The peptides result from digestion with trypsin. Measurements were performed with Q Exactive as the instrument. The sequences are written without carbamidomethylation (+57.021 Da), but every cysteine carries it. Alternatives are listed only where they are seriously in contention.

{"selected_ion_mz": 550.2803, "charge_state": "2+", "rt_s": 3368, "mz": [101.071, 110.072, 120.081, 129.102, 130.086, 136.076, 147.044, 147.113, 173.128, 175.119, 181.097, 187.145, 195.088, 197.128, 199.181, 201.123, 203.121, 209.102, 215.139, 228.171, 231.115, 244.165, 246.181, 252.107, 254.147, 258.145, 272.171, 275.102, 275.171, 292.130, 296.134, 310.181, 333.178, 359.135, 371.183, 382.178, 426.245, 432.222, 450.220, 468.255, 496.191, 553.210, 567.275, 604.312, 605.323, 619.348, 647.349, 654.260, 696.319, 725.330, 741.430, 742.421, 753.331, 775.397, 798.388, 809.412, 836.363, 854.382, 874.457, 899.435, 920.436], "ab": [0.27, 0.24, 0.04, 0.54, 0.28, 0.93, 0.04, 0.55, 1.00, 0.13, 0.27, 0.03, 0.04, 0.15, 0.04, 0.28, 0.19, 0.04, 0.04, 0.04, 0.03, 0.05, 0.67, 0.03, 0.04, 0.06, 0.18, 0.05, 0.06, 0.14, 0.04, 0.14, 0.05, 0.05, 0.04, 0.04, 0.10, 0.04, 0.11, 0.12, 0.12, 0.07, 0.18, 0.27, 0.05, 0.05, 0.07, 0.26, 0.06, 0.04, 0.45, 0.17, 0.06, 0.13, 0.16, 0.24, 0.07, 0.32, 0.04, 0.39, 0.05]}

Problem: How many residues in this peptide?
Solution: 10 residues in total.

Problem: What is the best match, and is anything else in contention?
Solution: SLTGHGWDVK
Posterior probability: 0.99

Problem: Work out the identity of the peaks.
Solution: a2 173.128; y2 246.181; y1 147.113; y1-H2O 129.102; y8 899.435; b8 854.382; y1-NH3 130.086; b2 201.123; y5 604.312; H immonium 110.072; y7 798.388; LT-H2O internal 197.128; HGWD internal 496.191; y8^2+ 450.220; b8-H2O 836.363; GWD internal 359.135; TGH internal 296.134; y2-H2O 228.171; GH internal 195.088; LT internal 215.139; y6^2+ 371.183; LT-CO internal 187.145; GHG internal 252.107

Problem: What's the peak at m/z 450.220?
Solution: Identity of m/z 450.220: y8^2+ - the last 8 residues (TGHGWDVK), charge 2+.